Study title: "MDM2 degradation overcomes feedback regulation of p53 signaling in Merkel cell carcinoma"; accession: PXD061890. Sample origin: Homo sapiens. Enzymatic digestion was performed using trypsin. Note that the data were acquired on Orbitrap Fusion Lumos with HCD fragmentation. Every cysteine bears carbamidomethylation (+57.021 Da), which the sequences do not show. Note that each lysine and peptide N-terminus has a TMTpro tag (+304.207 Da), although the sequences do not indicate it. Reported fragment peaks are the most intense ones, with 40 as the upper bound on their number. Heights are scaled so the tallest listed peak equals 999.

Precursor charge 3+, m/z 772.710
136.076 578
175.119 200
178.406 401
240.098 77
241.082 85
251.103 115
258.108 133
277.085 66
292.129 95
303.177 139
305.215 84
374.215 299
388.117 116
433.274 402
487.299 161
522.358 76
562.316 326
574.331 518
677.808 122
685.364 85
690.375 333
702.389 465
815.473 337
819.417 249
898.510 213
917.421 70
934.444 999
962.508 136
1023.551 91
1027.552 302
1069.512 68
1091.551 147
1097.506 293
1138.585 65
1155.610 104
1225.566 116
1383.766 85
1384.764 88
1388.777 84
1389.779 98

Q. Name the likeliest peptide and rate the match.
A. QEQEDYQEM[Oxidation]LQSLAQR
Probability: 99%

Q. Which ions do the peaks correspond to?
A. y(1) (175.119) | y(2) (303.177) | y(3) (374.215) | y(4) (487.299) | y(5) (574.331) | y(6) (702.389) | y(7) (815.473) | y(8) (962.508) | y(9) (1091.551) | b(1) (433.274) | b(2) (562.316) | b(3) (690.375) | b(4) (819.417) | b(5) (934.444) | b(6) (1097.506) | b(7) (1225.566) | y(6)-17 (685.364) | y(8)-64 (898.510) | y(9)-64 (1027.552) | y(10)-64 (1155.610) | b(5)-17 (917.421) | a(6) (1069.512) | int. EQ-18 (240.098) | int. EQ (258.108) | int. EM[Oxidation] (277.085) | int. YQ (292.129) | Imm-Y (136.076) | intact tag (305.215)

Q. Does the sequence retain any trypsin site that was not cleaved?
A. Count: 0.